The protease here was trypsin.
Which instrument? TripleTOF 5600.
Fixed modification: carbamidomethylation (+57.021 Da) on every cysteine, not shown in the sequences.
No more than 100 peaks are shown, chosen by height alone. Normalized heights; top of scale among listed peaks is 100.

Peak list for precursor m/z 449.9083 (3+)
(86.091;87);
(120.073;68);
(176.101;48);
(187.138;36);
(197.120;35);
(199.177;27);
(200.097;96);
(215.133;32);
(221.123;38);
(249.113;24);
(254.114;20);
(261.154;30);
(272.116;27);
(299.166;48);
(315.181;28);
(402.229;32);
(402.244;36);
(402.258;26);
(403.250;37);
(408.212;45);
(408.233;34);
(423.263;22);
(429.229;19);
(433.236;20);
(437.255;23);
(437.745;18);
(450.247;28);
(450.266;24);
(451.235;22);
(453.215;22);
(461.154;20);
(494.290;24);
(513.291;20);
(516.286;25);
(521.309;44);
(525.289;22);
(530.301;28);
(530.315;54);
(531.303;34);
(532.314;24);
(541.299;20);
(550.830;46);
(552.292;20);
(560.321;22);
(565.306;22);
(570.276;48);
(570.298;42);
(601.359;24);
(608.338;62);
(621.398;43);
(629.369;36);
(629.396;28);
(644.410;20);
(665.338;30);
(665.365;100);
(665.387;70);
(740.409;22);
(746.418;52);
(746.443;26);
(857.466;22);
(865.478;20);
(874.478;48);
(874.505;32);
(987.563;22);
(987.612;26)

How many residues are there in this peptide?
Residue count: 13.

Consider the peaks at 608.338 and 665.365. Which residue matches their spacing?
The step is 57.027; glycine (G) has residue mass 57.021 and matches it.

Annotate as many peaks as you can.
- y6, 665.37
- y5, 608.34
- b3, 299.17
- y4, 521.31
- b6, 570.30
- y2, 261.15
- y10-18^2, 516.29
- y10^2, 525.29
- y8, 865.48
- y8^2, 433.24

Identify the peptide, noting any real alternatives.
AQVPSSLGSLFNK
Confidence in the match: 0.98

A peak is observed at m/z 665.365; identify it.
The peak at m/z 665.365 is assigned to y6, which represents the last 6 residues (GSLFNK), charge 1+.

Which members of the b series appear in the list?
b3 and b6.

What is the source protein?
Armadillo repeat-containing X-linked protein 3 (ARMCX3, Q9UH62), residues 283 to 295.